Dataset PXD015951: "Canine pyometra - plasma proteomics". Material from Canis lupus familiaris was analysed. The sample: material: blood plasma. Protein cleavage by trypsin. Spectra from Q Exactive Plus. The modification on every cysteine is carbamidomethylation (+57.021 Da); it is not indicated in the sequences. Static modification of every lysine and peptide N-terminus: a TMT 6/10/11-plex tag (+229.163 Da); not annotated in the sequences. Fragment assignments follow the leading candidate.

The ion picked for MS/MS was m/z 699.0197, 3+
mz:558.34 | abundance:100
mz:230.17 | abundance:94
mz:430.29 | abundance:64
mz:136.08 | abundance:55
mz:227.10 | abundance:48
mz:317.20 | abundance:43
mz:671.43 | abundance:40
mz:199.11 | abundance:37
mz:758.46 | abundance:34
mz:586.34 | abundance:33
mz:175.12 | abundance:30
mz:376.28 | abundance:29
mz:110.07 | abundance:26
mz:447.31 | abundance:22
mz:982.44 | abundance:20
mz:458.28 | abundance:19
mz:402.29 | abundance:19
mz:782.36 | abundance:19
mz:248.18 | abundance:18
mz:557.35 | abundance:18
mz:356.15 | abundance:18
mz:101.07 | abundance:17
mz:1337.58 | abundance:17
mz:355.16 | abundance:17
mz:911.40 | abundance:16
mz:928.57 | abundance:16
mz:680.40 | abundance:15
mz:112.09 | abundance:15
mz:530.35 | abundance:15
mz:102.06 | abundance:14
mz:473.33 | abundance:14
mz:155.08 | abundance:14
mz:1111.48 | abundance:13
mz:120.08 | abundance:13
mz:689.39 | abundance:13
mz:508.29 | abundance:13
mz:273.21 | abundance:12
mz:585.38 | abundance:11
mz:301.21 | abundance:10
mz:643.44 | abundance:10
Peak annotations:
y1 +R	175.12
y4 +GLY	508.29
y6 +NC	782.36
y7 +E	911.40
y8 +A	982.44
y9 +E	1111.48
y11 +PE	1337.58
b1 +S	317.20
b2 +L	430.29
b3 +Q	558.34
b4 +I	671.43
b5 +S	758.46
a2	402.29
a3	530.35
int(PE-CO)	199.11
int(PE)	227.10
int(PEE)	356.15
immonium Q	101.07
immonium E	102.06
immonium R-NH3	112.09
immonium Y	136.08
cleaved tag	230.17
Proposed peptides:
- SLQISPEEAENCGLYR: confident
Modified residues: only the fixed ones | Chemical formula: C86[13C]4H144N23[15N]O31S | Calculated mass: 2094.0255 Da | Error: +5.6 ppm | Cleavages seen: 11 of 15 | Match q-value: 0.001 | Neutral mass: 2094.037 Da | Termini: one end was not made by the enzyme | Residues the ladder does not order: P6-E7, N11-C12, G13-Y15